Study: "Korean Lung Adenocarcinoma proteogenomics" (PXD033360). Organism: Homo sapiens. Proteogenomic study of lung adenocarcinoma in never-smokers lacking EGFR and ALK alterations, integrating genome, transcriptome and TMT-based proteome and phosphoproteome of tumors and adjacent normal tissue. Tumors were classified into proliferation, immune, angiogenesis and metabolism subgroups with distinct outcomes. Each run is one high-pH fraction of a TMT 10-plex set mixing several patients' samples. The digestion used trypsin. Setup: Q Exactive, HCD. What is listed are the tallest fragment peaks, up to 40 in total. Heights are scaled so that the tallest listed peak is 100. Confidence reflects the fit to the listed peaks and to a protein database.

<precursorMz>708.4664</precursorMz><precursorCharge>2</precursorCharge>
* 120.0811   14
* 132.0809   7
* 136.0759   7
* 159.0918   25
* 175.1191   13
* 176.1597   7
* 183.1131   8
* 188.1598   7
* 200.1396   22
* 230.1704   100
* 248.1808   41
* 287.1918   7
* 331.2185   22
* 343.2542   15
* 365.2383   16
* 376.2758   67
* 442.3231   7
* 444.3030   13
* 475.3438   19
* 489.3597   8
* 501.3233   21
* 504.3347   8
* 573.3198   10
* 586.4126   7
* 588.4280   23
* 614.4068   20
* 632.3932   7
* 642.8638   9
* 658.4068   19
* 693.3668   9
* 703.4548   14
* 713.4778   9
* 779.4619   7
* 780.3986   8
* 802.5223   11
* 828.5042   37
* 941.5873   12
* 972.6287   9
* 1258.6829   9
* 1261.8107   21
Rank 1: (tmt)-TLGLVDIVK(tmt)
P(correct): 99%
Other candidates: none in contention
Chemical formula: C60[13C]8H120N12[15N]2O17 | Share of listed intensity explained: 55% | Species: Homo sapiens | Neutral mass: 1414.918 Da | Peptide ends: one end was not made by the enzyme | Stretches of unproven order: none
Peak assignments: 230.1704 -> whole tag, 331.2185 -> b1, 376.2758 -> y1, 444.3030 -> b2, 475.3438 -> y2, 501.3233 -> b3, 586.4126 -> a4, 588.4280 -> y3, 614.4068 -> b4, 703.4548 -> y4, 713.4778 -> b5, 802.5223 -> y5, 828.5042 -> b6, 941.5873 -> b7, 972.6287 -> y7